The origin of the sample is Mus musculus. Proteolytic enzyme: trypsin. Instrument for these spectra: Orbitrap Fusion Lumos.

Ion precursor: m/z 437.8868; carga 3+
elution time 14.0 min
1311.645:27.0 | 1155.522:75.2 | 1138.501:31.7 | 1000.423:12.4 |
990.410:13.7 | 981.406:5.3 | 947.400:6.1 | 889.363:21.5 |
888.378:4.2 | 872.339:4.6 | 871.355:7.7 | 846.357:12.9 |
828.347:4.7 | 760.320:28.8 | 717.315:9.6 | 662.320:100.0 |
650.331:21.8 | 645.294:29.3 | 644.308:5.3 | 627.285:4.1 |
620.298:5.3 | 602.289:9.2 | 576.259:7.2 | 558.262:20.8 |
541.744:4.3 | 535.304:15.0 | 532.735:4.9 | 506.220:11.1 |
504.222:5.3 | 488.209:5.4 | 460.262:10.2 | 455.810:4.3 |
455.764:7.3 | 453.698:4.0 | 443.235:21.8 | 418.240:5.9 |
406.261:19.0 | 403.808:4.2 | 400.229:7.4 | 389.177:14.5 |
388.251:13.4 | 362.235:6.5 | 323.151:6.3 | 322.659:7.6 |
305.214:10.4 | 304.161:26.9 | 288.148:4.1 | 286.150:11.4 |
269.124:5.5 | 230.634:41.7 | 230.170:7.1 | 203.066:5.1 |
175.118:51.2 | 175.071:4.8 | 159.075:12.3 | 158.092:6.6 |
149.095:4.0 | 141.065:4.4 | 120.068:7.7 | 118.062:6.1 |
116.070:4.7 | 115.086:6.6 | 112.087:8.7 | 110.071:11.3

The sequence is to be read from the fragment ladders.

For precursor m/z 437.8868 and charge 3+: neutral mass 1310.639 Da.

y series read C-terminus first; origin at water plus a proton (19.018):
y1 175.118: +156.100 = R
y2 304.161: +129.043 = E
y3 460.262: +156.101 = R
y5 662.320: +202.058 = a gap, perhaps A + M, or D + S
From the last y ion up to MH+: 649.33 = a gap (residues unknown)

b series read N-terminus first; origin at a proton (1.007):
b1 406.261: +405.254 = T with the terminal +304.21
b2 535.304: +129.043 = E
b3 650.331: +115.027 = perhaps D

Together the steps give (tmtpro)-TE<gap 115.027><gap 202.058>RER, with each open stretch written as its mass.

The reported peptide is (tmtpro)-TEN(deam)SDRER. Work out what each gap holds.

N(deam) weighs 115.027, for the gap of 115.027.
SD weighs 202.059, for the gap of 202.058.
Peptide mass: 1310.639 Da (calculated).

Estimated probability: 0.99
Matched peaks:
112.09 → imm(R-NH3)
158.09 → y1-NH3+
175.07 → internal-N(deam)S-CO
175.12 → y1+
203.07 → internal-N(deam)S
230.63 → y3++
286.15 → y2-H2O+
288.15 → y4++
304.16 → y2+
305.21 → intact tag
322.66 → y5-H2O++
323.15 → y5-NH3++
389.18 → y6++
406.26 → b1+
443.24 → y3-NH3+
453.70 → y7++
460.26 → y3+
488.21 → internal-SDRE
535.30 → b2+
558.26 → y4-NH3+
644.31 → y5-H2O+
645.29 → y5-NH3+
650.33 → b3+
662.32 → y5+
760.32 → y6-NH3+
888.38 → y7-H2O+
889.36 → y7-NH3+
1311.65 → prec+